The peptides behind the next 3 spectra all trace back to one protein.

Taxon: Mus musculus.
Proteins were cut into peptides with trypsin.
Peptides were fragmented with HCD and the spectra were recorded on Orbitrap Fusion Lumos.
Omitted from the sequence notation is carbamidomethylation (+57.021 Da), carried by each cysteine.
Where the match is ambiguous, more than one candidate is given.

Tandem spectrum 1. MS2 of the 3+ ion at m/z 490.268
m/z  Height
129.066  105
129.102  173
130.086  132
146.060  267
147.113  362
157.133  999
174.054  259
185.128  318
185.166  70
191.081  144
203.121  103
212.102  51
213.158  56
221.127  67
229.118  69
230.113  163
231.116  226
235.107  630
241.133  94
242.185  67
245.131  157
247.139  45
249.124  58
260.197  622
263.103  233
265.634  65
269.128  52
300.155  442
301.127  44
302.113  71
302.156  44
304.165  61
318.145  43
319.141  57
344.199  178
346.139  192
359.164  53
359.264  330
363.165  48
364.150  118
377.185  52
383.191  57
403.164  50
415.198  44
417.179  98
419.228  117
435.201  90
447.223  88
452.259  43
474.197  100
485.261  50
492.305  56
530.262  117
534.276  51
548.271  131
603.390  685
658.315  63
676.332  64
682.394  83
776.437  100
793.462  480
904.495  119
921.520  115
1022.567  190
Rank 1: ALDFTQW(kyn)LMVLK
Certainty: 90%
Labelled peaks: 129.10 y1-H2O, 130.09 y1-NH3, 147.11 y1, 157.13 a2, 185.13 b2, 185.17 VL-CO internal, 203.12 MV-CO internal, 212.10 TQ-H2O internal, 213.16 VL internal, 221.13 FT-CO internal, 229.12 LD internal, 230.11 TQ internal, 231.12 MV internal, 235.11 DF-CO internal, 242.19 y2-H2O, 245.13 LM internal, 249.12 FT internal, 260.20 y2, 263.10 DF internal, 300.16 b3, 304.17 W(kyn)L internal, 319.14 QW(kyn) internal, 344.20 LMV internal, 346.14 DFT-H2O internal, 359.26 y3, 364.15 DFT internal, 419.23 a4, 447.22 b4, 530.26 b5-H2O, 534.28 W(kyn)LMV internal, 548.27 b5, 603.39 y5, 658.32 b6-H2O, 676.33 b6, 776.44 y6-NH3, 793.46 y6, 904.50 y7-NH3, 921.52 y7, 1022.57 y8

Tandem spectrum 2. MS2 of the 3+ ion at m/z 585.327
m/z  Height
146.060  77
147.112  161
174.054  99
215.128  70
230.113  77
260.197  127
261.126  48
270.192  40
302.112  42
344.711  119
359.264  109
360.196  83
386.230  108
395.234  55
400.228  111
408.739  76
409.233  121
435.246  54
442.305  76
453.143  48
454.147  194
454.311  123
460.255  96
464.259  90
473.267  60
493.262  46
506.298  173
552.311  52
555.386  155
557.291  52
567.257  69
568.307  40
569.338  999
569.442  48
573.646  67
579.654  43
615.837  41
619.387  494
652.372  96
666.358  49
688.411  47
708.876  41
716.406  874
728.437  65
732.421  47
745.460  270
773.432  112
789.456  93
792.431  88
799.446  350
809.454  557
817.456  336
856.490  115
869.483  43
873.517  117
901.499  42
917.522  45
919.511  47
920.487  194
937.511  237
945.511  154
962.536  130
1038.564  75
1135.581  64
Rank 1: LRALDFTQW(kyn)LM(ox)VLK
Certainty: 90%
Labelled peaks: 147.11 y1, 230.11 TQ internal, 260.20 y2, 261.13 LM(ox) internal, 270.19 b2, 359.26 y3, 360.20 LM(ox)V internal, 400.23 b7-H2O 2+, 409.23 b7 2+, 454.31 b4, 464.26 b8-H2O 2+, 473.27 b8 2+, 506.30 y4, 552.31 b5-NH3, 555.39 y5-CH4SO, 567.26 FTQW(kyn) internal, 569.34 b5, 579.65 precursor-NH3 3+, 615.84 b10-H2O 2+, 619.39 y5, 688.41 a6, 716.41 b6, 745.46 y6-CH4SO, 789.46 a7, 792.43 y6-NH3, 799.45 b7-H2O, 809.45 y6, 817.46 b7, 873.52 y7-CH4SO, 917.52 a8, 920.49 y7-NH3, 937.51 y7, 945.51 b8, 1038.56 y8, 1135.58 b9

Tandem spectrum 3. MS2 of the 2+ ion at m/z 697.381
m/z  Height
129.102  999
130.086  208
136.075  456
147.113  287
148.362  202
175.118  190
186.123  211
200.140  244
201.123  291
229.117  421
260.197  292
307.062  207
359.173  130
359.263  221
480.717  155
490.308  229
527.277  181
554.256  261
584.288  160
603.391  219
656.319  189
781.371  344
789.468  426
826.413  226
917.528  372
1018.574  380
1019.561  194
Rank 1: LDFTQWLMVLK
Certainty: 99%
Labelled peaks: 129.10 y1-H2O, 130.09 y1-NH3, 147.11 y1, 201.12 a2, 229.12 b2, 260.20 y2, 359.26 y3, 490.31 y4, 603.39 y5, 789.47 y6, 917.53 y7, 1018.57 y8

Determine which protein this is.
Sarcoplasmic/endoplasmic reticulum calcium ATPase 1 (Atp2a1, Q8R429).

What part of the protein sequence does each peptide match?
LRALDFTQWLMVLK (959-972), ALDFTQWLMVLK (961-972), LDFTQWLMVLK (962-972).

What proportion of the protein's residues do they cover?
Covered residues: 14/994 (1%).